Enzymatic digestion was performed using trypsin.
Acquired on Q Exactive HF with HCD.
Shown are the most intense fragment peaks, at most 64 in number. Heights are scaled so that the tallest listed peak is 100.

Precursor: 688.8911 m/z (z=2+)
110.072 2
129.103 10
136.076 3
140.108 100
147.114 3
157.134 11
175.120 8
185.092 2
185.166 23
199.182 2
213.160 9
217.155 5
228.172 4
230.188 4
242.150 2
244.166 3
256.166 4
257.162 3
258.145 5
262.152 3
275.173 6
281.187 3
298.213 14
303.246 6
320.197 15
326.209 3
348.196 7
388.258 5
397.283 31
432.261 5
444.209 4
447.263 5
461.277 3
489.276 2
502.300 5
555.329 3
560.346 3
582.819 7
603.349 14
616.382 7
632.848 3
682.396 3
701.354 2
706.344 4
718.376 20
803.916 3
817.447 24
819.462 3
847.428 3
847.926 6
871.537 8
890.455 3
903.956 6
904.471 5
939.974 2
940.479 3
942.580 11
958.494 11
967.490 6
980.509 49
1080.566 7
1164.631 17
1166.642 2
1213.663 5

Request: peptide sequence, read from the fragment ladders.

Precursor: m/z 688.8911; charge: 2+; neutral mass: 1375.768 Da.

The y-ion series, read from the C-terminus, with a start of 19.018 (water plus a proton):
y1 147.114: +128.096 = K
y2 275.173: +128.059 = Q
y3 388.258: +113.085 = L/I
y4 502.300: +114.042 = N
y5 603.349: +101.049 = T
y6 718.376: +115.027 = D
y7 817.447: +99.071 = V
y8 980.509: +163.062 = Y
y(n) 1164.631: +184.122 = a gap that fits A + L/I (order open)
The whole peptide (MH+) lies 212.14 above the last y ion, matching a gap that fits L/I + V (order open)

b series (read from the N-terminus; start 1.007, a proton):
b2 213.160: +212.153 = a gap that fits L/I + V (order open)
b(n) 397.283: +184.123 = a gap that fits A + L/I (order open)
b(n) 560.346: +163.063 = Y

From these steps alone: {212.153}{184.123}YVDTNLQK. Any L could be I.

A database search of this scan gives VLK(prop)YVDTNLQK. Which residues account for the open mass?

Gap 212.153 -> VL (212.152)
Gap 184.123 -> K(prop) (184.121)
Total: 1375.771 Da calculated, 1375.768 Da from the precursor.

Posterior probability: 90%
Ions assigned:
129.10  y(1)-H2O
136.08  imm(Y)
147.11  y(1)
185.17  a(2)
213.16  b(2)
242.15  int LQ
257.16  y(2)-H2O
258.15  y(2)-NH3
275.17  y(2)
298.21  int LK(prop)
320.20  int K(prop)Y-CO
348.20  int K(prop)Y
388.26  y(3)
397.28  b(3)
444.21  int DTNL
447.26  int K(prop)YV
461.28  int LK(prop)Y
502.30  y(4)
560.35  b(4)
582.82  y(9)++
603.35  y(5)
701.35  y(6)-NH3
718.38  y(6)
817.45  y(7)
980.51  y(8)
1164.63  y(9)